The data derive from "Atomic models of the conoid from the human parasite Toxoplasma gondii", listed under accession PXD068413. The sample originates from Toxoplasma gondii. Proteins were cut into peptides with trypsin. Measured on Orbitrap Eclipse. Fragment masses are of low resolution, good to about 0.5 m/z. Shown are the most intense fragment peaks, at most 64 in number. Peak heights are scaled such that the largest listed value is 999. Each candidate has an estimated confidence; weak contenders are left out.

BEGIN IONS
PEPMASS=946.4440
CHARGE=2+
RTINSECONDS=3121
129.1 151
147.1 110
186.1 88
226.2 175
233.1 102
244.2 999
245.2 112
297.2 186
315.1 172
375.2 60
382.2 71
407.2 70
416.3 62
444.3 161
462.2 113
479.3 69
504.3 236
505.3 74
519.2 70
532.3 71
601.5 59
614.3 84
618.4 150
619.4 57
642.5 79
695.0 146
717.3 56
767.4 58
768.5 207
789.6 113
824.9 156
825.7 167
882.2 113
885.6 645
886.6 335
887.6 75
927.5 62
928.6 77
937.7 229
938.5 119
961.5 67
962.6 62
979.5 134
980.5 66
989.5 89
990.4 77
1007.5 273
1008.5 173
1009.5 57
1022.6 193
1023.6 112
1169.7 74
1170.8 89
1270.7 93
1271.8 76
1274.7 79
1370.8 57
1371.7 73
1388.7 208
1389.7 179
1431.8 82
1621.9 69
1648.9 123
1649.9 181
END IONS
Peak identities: 147.1 = y1 +K; 244.2 = y2 +P; 407.2 = y3 +Y; 504.3 = y4 +P; 618.4 = y5 +N; 885.6 = y8 +PAV; 1022.6 = y9 +H; 1169.7 = y10 +F; 1270.7 = y11 +T; 789.6 = y13++ +FC[Carbamidomethyl]; 882.2 = y15++ +GQ; 315.1 = b3 +EGQ; 462.2 = b4 +F; 1007.5 = b8; 1274.7 = b11 +PAV; 1388.7 = b12 +N; 695.0 = b12++; 1648.9 = b14 +PY; 824.9 = b14++; 129.1 = y1-H2O; 226.2 = y2-H2O; 601.5 = y5-NH3; 297.2 = b3-H2O; 444.3 = b4-H2O; 989.5 = b8-H2O; 1370.8 = b12-H2O; 1371.7 = b12-NH3; 937.7 = parent-H2O++; 505.3 = y4 M+1; 619.4 = y5 M+1; 886.6 = y8 M+1; 1008.5 = b8 M+1; 1023.6 = y9 M+1; 1271.8 = y11 M+1; 1389.7 = b12 M+1
Proposed sequence: EGQFC[Carbamidomethyl]TFHPAVNPYPK (0.99)
Mods: carbamidomethylation on C5
Molecular formula: C87H122N22O24S
Calculated mass: 1890.8723 Da
Matched intensity: 71%
Cleavages seen: 12 of 15
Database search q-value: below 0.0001
Precursor neutral mass: 1890.873 Da
Residues whose order the peaks leave open: G2-Q3, P9-V11